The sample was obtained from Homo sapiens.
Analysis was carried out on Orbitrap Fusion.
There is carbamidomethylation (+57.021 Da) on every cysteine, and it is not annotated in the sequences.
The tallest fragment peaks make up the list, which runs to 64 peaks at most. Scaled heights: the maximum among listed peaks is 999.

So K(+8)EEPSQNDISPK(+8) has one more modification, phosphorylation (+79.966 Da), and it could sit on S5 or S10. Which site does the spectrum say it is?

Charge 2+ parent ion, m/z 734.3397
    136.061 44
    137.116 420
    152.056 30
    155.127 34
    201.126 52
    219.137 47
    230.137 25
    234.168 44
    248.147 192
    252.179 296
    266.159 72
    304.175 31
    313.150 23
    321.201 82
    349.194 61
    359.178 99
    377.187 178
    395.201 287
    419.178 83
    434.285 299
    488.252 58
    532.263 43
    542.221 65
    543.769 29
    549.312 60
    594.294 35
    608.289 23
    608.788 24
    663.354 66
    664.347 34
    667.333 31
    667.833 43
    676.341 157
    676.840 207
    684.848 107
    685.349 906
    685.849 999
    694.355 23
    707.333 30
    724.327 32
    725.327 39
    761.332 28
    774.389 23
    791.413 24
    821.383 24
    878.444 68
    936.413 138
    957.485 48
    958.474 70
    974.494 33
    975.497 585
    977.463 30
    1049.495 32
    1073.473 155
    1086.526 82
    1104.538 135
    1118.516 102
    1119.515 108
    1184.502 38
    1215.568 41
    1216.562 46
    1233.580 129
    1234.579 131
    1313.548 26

Judged by y3 at 419.178, y4 at 532.263 and b8 at 936.413, the fit is to S10 and not to S5. S10 carries the modification: K(+8)EEPSQNDIS(ph)PK(+8).

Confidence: secure, 99%
Fragment ions: 685.849 is parent-H3PO4++ iso1, 685.349 is parent-H3PO4++, 975.497 is y9-H3PO4, 137.116 is y1-H2O, 434.285 is y4-H3PO4, 252.179 is y2, 395.201 is b3, 248.147 is b2-H2O, 377.187 is b3-H2O, 1073.473 is y9, 936.413 is b8, 1104.538 is y10-H3PO4, 1234.579 is y11-H3PO4 iso1, 1233.580 is y11-H3PO4, 1119.515 is b10-H3PO4 iso1, 1118.516 is b10-H3PO4, 419.178 is y3, 321.201 is y3-H3PO4, 266.159 is b2, 878.444 is y8-H3PO4, 663.354 is y6-H3PO4, 542.221 is int PSQND, 549.312 is y5-H3PO4, 488.252 is y9-H3PO4++, 1216.562 is b11-H3PO4 iso1, 234.168 is y2-H2O, 532.263 is y4, 1215.568 is b11-H3PO4, 725.327 is parent-H2O++, 1184.502 is y10-H2O, 155.127 is y1, 664.347 is y6-H3PO4 iso1, 1049.495 is b9, 761.332 is y6, 1313.548 is b11, 791.413 is y7-H3PO4, 821.383 is b7, 608.788 is b11-H3PO4++ iso1, 313.150 is int PSQ, 608.289 is b11-H3PO4++